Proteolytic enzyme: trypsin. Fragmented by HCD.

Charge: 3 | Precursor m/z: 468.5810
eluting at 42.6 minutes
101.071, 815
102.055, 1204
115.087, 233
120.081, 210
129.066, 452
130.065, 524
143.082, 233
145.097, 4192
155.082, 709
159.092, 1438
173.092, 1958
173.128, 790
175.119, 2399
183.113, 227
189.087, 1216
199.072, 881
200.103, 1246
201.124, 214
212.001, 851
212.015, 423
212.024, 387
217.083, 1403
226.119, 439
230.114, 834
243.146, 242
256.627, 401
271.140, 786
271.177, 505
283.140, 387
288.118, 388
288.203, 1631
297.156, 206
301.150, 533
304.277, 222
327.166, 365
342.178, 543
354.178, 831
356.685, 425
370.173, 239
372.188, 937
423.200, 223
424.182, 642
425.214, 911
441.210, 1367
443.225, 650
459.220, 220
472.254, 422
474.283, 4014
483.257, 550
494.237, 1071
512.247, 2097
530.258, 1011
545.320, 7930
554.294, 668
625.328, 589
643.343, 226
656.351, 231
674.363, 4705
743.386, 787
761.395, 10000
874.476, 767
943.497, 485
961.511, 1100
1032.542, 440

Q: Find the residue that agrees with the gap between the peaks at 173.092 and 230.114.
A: The separation is 57.022, consistent with glycine (G) at residue mass 57.021.

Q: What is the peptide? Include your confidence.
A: TAGAAASLSEAWLR
Probability: 99%

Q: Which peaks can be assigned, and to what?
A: 175.119 y1 +R | 288.203 y2 +L | 474.283 y3 +W | 545.320 y4 +A | 674.363 y5 +E | 761.395 y6 +S | 874.476 y7 +L | 961.511 y8 +S | 1032.542 y9 +A | 173.092 b2 +TA | 230.114 b3 +G | 301.150 b4 +A | 372.188 b5 +A | 443.225 b6 +A | 530.258 b7 +S | 643.343 b8 +L | 271.177 y2-NH3 | 656.351 y5-H2O | 743.386 y6-H2O | 943.497 y8-H2O | 472.254 y8-H2O++ | 155.082 b2-H2O | 283.140 b4-H2O | 354.178 b5-H2O | 425.214 b6-H2O | 512.247 b7-H2O | 625.328 b8-H2O | 145.097 a2 | 101.071 internal-AG-CO | 115.087 internal-AA-CO | 129.066 internal-AG | 143.082 internal-AA | 173.128 internal-SL-CO | 183.113 internal-SL-H2O | 189.087 internal-SE-CO | 199.072 internal-SE-H2O | 200.103 internal-AGA | 201.124 internal-SL | 217.083 internal-SE | 271.140 internal-AGAA | 288.118 internal-SEA | 102.055 imm E | 159.092 imm W

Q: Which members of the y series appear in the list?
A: y1, y2, y3, y4, y5, y6, y7, y8 and y9.